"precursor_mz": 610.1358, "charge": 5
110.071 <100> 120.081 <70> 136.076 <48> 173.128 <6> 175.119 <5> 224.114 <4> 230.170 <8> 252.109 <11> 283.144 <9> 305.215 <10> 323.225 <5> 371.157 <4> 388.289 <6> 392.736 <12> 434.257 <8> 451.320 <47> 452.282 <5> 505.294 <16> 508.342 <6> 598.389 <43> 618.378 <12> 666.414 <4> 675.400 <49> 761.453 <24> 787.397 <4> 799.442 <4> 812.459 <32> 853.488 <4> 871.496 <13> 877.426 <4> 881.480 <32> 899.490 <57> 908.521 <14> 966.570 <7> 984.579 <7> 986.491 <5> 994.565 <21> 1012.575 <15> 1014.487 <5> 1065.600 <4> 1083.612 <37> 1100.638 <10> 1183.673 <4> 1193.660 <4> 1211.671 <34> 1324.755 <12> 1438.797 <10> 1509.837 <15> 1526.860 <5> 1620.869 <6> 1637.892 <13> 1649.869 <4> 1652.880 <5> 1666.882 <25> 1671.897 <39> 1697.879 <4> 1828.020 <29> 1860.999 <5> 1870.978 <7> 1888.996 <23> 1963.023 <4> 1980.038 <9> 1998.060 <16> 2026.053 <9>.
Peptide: [+304.2071]-EALGHSIAQLNAQHNHLFYFK[+304.2071]
Confidence: possible
Close rivals: [+304.2071]-EALGHSIAQLNAQHNHIFYFK[+304.2071] (possible)
The I/L forms fit the peaks equally well.
Annotated peaks, assuming the first: 110.071: imm H; 120.081: imm F; 136.076: imm Y; 224.114: int. HN-CO; 252.109: int. HN; 305.215: whole tag; 434.257: b1; 451.320: y1; 505.294: b2; 598.389: y2; 618.378: b3; 675.400: b4; 761.453: y3; 812.459: b5; 871.496: a6; 881.480: b6-H2O; 899.490: b6; 908.521: y4; 984.579: a7; 994.565: b7-H2O; 1012.575: b7; 1065.600: b8-H2O; 1083.612: b8; 1183.673: a9; 1193.660: b9-H2O; 1211.671: b9; 1324.755: b10; 1438.797: b11; 1509.837: b12; 1620.869: b13-NH3; 1637.892: b13; 1860.999: a15; 1870.978: b15-H2O; 1888.996: b15; 1998.060: a16; 2026.053: b16

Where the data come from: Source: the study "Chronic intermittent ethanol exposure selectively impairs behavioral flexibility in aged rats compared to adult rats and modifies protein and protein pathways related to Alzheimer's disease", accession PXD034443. Taxon: Rattus norvegicus. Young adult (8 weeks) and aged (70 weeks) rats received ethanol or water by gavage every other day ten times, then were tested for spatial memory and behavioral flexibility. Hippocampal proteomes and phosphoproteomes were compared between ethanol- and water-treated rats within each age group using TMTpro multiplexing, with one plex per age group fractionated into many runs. Recorded for this sample: material: hippocampus; time: young adult (8 weeks old at start); tmt mix: ethanol gavage and water gavage rats; fraction: 15. For digestion, trypsin was used. MS/MS acquired on Q Exactive HF.